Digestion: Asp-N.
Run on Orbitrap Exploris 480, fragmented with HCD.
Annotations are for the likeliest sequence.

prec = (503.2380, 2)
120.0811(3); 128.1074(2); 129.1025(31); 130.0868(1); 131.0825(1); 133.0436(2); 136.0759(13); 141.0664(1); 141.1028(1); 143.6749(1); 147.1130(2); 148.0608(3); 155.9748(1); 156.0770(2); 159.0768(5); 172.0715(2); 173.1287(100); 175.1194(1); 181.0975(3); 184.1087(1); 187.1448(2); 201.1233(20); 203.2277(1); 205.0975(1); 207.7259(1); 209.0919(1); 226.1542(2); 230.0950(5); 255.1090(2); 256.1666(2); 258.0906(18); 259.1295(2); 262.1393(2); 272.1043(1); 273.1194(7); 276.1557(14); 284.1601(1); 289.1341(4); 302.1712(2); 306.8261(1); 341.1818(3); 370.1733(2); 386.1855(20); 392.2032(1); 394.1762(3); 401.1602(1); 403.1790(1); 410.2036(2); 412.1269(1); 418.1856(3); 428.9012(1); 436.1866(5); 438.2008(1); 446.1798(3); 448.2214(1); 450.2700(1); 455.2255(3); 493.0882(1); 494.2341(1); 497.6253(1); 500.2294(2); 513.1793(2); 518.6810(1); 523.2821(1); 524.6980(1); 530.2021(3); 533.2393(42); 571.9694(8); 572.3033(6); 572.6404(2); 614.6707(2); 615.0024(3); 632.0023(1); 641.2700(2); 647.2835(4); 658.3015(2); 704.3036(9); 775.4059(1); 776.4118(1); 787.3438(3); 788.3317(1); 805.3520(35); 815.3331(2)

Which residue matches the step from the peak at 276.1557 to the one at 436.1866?
The gap is 160.0309, which matches cysteine (C) with carbamidomethylation, residue mass 160.0306.

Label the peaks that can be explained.
131.0825 int TG-28 | 133.0436 Imm-C(cam) | 141.0664 int TG-18 | 148.0608 y1 | 159.0768 int TG | 172.0715 int GN | 173.1287 a2 | 201.1233 b2 | 230.0950 int PC(+57.02)-28 | 255.1090 int TGN-18 | 258.0906 int PC(+57.02) | 259.1295 y2-17 | 273.1194 int TGN | 276.1557 y2 | 284.1601 b3-18 | 289.1341 int C(+57.02)K | 302.1712 b3 | 341.1818 b4-18 | 370.1733 int TGNP | 386.1855 int PC(+57.02)K | 394.1762 y7-18(2+) | 403.1790 y7(2+) | 436.1866 y3 | 455.2255 b5-18 | 494.2341 p-18(2+) | 500.2294 int NPC(+57.02)K | 533.2393 y4 | 647.2835 y5 | 704.3036 y6 | 787.3438 y7-18 | 788.3317 y7-17 | 805.3520 y7

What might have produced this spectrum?
1. SLTGNPC(+57.02)KE [0.99]

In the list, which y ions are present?
y1, y2, y3, y4, y5, y6 and y7.

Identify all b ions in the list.
b2 and b3.